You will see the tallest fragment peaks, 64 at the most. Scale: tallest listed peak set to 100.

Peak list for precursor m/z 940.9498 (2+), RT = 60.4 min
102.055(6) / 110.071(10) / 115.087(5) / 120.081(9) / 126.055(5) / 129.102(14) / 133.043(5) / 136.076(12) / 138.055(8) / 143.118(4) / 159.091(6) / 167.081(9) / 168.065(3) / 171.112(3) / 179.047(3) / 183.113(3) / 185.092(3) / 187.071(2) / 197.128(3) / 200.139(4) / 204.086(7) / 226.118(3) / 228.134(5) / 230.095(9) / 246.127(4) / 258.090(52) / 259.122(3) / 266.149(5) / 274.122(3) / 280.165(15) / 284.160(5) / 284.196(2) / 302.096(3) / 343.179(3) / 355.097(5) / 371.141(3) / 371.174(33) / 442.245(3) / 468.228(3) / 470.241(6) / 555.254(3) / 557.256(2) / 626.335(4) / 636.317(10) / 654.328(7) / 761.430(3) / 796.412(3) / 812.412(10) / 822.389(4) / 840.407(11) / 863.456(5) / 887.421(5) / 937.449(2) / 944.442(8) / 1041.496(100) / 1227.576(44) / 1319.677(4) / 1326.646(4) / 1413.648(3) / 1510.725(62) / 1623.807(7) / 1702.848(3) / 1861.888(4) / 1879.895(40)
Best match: PC(cam)LPSVWPGPC(cam)RPVVC(cam) (0.99)
PTMs: carbamidomethylation on C2, carbamidomethylation on C11 and carbamidomethylation on C16
Matched intensity: 68%
Backbone bonds with an ion: 9 of 15
Annotated peaks:
102.055(6) (unknown) / 110.071(10) (unknown) / 115.087(5) (unknown) / 120.081(9) (unknown) / 126.055(5) (unknown) / 129.102(14) (unknown) / 133.043(5) (imm. C(cam)) / 136.076(12) (unknown) / 138.055(8) (unknown) / 143.118(4) (unknown) / 159.091(6) (imm. W) / 167.081(9) (PS-H2O internal) / 168.065(3) (unknown) / 171.112(3) (unknown) / 179.047(3) (y1) / 183.113(3) (unknown) / 185.092(3) (PS internal) / 187.071(2) (unknown) / 197.128(3) (PV internal) / 200.139(4) (unknown) / 204.086(7) (unknown) / 226.118(3) (unknown) / 228.134(5) (unknown) / 230.095(9) (a2) / 246.127(4) (C(cam)L-CO internal) / 258.090(52) (b2) / 259.122(3) (unknown) / 266.149(5) (PSV-H2O internal) / 274.122(3) (C(cam)L internal) / 280.165(15) (unknown) / 284.160(5) (PSV internal) / 284.196(2) (unknown) / 302.096(3) (unknown) / 343.179(3) (a3) / 355.097(5) (unknown) / 371.141(3) (unknown) / 371.174(33) (b3) / 442.245(3) (unknown) / 468.228(3) (b4) / 470.241(6) (PSVW internal) / 555.254(3) (b5) / 557.256(2) (unknown) / 626.335(4) (a6) / 636.317(10) (b6-H2O) / 654.328(7) (b6) / 761.430(3) (unknown) / 796.412(3) (unknown) / 812.412(10) (y14++) / 822.389(4) (b7-H2O) / 840.407(11) (b7) / 863.456(5) (unknown) / 887.421(5) (y7) / 937.449(2) (b8) / 944.442(8) (y8) / 1041.496(100) (y9) / 1227.576(44) (y10) / 1319.677(4) (unknown) / 1326.646(4) (y11) / 1413.648(3) (unknown) / 1510.725(62) (y13) / 1623.807(7) (y14) / 1702.848(3) (b15) / 1861.888(4) (unknown) / 1879.895(40) (unknown)

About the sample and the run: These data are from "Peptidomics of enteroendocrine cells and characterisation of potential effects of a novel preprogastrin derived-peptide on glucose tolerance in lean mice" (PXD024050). The sample derives from Mus musculus. No protease was added before measurement. Acquisition was done on Q Exactive.